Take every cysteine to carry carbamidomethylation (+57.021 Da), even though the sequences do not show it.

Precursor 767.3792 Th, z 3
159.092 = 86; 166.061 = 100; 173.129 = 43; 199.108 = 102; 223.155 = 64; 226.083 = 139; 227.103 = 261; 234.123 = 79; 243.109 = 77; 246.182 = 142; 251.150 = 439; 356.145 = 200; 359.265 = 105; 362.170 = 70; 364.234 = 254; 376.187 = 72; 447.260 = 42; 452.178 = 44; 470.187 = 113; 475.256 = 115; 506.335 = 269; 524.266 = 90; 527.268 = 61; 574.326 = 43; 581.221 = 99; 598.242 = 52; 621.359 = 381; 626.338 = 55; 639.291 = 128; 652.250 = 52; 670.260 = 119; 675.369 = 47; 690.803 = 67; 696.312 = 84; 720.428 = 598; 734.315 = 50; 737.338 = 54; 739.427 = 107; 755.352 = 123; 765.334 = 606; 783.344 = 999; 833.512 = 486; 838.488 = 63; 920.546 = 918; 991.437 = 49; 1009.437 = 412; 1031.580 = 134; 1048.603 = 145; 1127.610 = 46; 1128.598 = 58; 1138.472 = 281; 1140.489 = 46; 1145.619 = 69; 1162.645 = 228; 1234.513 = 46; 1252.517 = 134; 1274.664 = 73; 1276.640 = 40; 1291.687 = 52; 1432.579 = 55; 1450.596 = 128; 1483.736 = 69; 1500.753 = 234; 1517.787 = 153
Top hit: IHICDGSPEENQSLVDFLVK
Match probability: 99%
Modifications: only the fixed ones; Chemical formula: C100H158N26O34S; Monoisotopic mass: 2299.1154 Da; Matched intensity: 85%; Backbone bonds with an ion: 16 of 19; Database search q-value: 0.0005; Protein match: phosphoenolpyruvate carboxykinase (GTP) (NEMVEDRAFT_v1g103590, A7S418); Location: 36-55; Species: Nematostella vectensis
Assigned peaks: 199.108: int(PE-28); 223.155: a2; 227.103: int(PE); 243.109: int(NQ); 246.182: y2; 251.150: b2; 356.145: int(PEE); 359.265: y3; 362.170: int(VDF); 364.234: b3; 376.187: int(DFL); 470.187: int(PEEN); 475.256: int(LVDF); 506.335: y4; 524.266: b4; 598.242: int(PEENQ); 621.359: y5; 639.291: b5; 696.312: b6; 720.428: y6; 734.315: b13^2; 755.352: a7; 765.334: b7-18; 783.344: b7; 833.512: y7; 920.546: y8; 991.437: b9-18; 1009.437: b9; 1031.580: y9-17; 1048.603: y9; 1138.472: b10; 1145.619: y10-17; 1162.645: y10; 1234.513: b11-18; 1252.517: b11; 1274.664: y11-17; 1291.687: y11; 1450.596: b13-17; 1500.753: y13-17; 1517.787: y13

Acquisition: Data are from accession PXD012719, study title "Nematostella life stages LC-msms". The sample was taken from Nematostella vectensis. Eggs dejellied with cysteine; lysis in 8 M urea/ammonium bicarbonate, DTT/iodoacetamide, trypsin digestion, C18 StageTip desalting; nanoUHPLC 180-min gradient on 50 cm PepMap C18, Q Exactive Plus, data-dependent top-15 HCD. For digestion, trypsin was used. Processing: isotope clusters collapsed and converted to charge 1; other peaks left as measured.